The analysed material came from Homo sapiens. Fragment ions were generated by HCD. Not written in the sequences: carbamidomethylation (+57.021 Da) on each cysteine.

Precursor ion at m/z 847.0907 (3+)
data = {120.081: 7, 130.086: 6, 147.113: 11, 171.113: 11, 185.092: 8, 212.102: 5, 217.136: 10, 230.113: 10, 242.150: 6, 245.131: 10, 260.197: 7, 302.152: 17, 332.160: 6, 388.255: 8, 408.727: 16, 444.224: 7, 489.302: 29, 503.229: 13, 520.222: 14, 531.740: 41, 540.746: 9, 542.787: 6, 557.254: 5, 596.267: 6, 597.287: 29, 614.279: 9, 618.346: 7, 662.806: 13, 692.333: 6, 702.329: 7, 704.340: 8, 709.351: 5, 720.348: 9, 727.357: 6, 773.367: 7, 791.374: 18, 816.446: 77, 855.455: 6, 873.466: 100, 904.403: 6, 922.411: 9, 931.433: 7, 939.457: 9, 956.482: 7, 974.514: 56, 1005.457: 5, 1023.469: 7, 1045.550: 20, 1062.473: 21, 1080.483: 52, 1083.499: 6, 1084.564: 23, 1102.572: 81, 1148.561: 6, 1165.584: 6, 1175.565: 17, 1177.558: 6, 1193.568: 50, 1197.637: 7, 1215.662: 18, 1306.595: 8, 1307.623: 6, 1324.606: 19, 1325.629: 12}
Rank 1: SPFGMSLAMTGLMLGATGPTETQIK [very high, 98%]
Elemental formula: C110H183N27O35S3; Bonds covered: 19 of 24; From protein: Protein Z-dependent protease inhibitor (SERPINA10, Q9UK55); Residues: 101-125; Measured neutral mass: 2538.250 Da; Residues whose order the peaks leave open: S1-P2, G4-M5, S6-A8, P19-T20
Peak assignments: y1+ = 147.113, y2+ = 260.197, y3+ = 388.255, y4+ = 489.302, y5+ = 618.346, y7+ = 816.446, y7++ = 408.727, y8+ = 873.466, y9+ = 974.514, y10+ = 1045.550, y11+ = 1102.572, y12+ = 1215.662, b2+ = 185.092, b3+ = 332.160, b5+ = 520.222, b8+ = 791.374, b9+ = 922.411, b10+ = 1023.469, b11+ = 1080.483, b12+ = 1193.568, b13+ = 1324.606, y1-NH3+ = 130.086, y8-H2O+ = 855.455, y11-H2O+ = 1084.564, y11-H2O++ = 542.787, y12-H2O+ = 1197.637, b7-H2O+ = 702.329, b8-H2O+ = 773.367, b9-H2O+ = 904.403, b10-H2O+ = 1005.457, b11-H2O+ = 1062.473, b12-H2O+ = 1175.565, b13-H2O+ = 1306.595, internal-GL = 171.113, internal-TQ-H2O = 212.102, internal-LM-CO = 217.136, internal-TQ = 230.113, internal-QI = 242.150, internal-LM = 245.131, internal-PFG = 302.152, internal-PTETQ = 557.254, immonium F = 120.081